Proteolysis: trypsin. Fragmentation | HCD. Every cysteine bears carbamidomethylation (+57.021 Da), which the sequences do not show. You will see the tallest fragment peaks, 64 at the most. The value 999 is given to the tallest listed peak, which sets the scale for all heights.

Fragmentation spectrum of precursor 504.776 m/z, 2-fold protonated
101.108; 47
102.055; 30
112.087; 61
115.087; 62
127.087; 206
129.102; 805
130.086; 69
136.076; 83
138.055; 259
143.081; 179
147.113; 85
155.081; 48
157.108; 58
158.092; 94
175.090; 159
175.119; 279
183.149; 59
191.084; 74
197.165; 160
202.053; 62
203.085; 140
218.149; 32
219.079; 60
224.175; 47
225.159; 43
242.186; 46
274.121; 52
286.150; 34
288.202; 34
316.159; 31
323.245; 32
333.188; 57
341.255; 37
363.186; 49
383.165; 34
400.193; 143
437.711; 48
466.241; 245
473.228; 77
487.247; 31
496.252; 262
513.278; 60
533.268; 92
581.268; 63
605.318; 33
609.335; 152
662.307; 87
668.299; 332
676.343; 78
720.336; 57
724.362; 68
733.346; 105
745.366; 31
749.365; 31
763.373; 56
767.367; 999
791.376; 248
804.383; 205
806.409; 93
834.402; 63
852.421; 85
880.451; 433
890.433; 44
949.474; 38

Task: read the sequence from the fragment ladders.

The neutral mass of the precursor (m/z 504.776, 2+) is 1007.537 Da.

y series read C-terminus first; origin at water plus a proton (19.018):
y1 175.119: +156.101 = R
y3 466.241: +291.122 = a gap (could be Q + Y, in either order)
y4 581.268: +115.027 = D
y5 668.299: +87.031 = S
y6 767.367: +99.068 = V
y7 880.451: +113.084 = L/I
Remaining mass between the last y ion and MH+: 128.09 = K

In the b series, reading runs from the N-terminus and begins at a proton (1.007):
b2 242.186: +241.179 = a gap (could be K + L/I, in either order)
b3 341.255: +99.069 = V

From these steps alone: KLVSD{291.122}R. Leu and Ile weigh the same, so both are written L.

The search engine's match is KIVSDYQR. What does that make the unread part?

The gap of 291.122 is YQ, calculated 291.122.
The whole peptide comes to 1007.540 Da, against 1007.537 measured.

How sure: 0.99
Assigned peaks:
mz,ion
175.119,y1
466.241,y3
581.268,y4
668.299,y5
767.367,y6
880.451,y7
242.186,b2
341.255,b3
157.108,y1-H2O
158.092,y1-NH3
286.150,y2-NH3
749.365,y6-H2O
224.175,b2-H2O
225.159,b2-NH3
323.245,b3-H2O
101.108,a1
112.087,immonium R-NH3
136.076,immonium Y